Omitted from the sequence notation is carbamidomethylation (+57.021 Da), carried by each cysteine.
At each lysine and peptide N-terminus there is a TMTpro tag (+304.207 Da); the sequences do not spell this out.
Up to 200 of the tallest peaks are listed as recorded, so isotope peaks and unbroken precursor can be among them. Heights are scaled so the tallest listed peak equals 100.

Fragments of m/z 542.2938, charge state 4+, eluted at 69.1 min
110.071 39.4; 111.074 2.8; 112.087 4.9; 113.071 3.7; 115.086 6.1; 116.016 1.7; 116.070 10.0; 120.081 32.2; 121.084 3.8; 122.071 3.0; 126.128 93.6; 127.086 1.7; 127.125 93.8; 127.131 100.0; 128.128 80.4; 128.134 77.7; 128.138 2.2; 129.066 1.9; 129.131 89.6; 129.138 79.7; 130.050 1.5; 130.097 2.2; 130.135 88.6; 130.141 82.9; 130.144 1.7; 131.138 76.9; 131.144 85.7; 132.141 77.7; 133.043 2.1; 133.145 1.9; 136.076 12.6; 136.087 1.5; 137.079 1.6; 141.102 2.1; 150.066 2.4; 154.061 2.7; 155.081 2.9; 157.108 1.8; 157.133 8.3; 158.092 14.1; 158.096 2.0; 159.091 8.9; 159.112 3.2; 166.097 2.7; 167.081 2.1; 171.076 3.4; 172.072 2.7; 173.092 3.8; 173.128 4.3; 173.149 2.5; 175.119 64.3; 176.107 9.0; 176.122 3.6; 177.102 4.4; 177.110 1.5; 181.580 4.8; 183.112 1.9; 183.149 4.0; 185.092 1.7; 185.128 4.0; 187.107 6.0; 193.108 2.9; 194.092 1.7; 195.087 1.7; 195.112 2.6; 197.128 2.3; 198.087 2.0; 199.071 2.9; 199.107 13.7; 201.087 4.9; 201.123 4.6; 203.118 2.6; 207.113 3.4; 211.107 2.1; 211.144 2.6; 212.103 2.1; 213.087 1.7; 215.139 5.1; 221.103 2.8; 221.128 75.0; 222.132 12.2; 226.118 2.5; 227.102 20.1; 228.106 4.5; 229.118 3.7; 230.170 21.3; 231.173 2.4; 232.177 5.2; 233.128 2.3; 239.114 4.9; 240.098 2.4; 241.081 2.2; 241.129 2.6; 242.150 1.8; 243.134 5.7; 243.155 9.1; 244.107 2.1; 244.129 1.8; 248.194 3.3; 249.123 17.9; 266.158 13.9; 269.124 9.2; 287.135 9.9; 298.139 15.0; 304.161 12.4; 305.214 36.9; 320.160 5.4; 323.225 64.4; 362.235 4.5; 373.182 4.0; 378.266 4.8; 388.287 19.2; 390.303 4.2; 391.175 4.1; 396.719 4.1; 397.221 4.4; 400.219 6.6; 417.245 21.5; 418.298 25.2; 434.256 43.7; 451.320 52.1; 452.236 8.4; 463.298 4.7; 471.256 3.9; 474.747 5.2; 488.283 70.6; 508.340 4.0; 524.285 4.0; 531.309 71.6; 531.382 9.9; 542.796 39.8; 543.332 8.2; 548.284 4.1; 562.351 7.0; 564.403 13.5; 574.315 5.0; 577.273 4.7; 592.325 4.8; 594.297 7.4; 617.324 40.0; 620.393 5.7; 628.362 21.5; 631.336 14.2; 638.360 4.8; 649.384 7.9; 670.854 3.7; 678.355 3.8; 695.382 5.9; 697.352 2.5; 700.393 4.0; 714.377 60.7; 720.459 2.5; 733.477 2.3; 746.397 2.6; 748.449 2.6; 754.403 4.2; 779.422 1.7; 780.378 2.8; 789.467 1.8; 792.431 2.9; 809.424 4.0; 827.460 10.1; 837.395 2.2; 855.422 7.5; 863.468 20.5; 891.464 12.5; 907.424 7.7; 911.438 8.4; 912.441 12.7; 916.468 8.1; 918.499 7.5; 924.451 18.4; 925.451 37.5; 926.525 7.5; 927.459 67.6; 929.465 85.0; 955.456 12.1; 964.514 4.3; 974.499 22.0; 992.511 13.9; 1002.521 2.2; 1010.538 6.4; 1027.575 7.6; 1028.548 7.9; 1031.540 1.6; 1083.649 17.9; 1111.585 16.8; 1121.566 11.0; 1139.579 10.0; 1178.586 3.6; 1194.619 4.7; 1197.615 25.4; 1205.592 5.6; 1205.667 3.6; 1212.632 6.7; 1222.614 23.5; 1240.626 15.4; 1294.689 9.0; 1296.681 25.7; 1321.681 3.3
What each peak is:
175.119,y1 +R
304.161,y2 +E
417.245,y3 +L
488.283,y4 +A
617.324,y5 +E
714.377,y6 +P
827.460,y7 +L
926.525,y8 +V
1027.575,y9 +T
1002.521,b6
1139.579,b7 +H
1240.626,b8 +T
157.108,y1-H2O
158.092,y1-NH3
287.135,y2-NH3
400.219,y3-NH3
471.256,y4-NH3
697.352,y6-NH3
631.336,y11-NH3(2+)
1121.566,b7-H2O
1222.614,b8-H2O
1321.681,b9-H2O
378.266,a1
1111.585,a7
1212.632,a8
298.139,int. PEA
110.071,imm H
112.087,imm R-NH3
120.081,imm F
136.076,imm Y
305.214,cleaved tag
126.128,reporter
127.125,reporter
127.131,reporter
128.128,reporter
128.134,reporter
128.138,reporter
129.131,reporter
129.138,reporter
130.135,reporter
130.141,reporter
130.144,reporter
131.138,reporter
131.144,reporter
132.141,reporter
133.145,reporter
111.074,imm H M+1
121.084,imm F M+1
137.079,imm Y M+1
176.122,y1 M+1
Best match: TFAYTNHTVLPEALER [firm]
Mods: only the fixed ones
Monoisotopic mass: 2165.1442 Da
Precursor error: +0.9 ppm
Cleavages seen: 10 of 15
Species: Mus musculus
Observed mass: 2165.146 Da
Stretches of unproven order: T1-N6

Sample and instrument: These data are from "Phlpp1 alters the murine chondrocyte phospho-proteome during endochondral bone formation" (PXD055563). Sample: Mus musculus. Enzyme: trypsin. Source instrument: Orbitrap Fusion Lumos.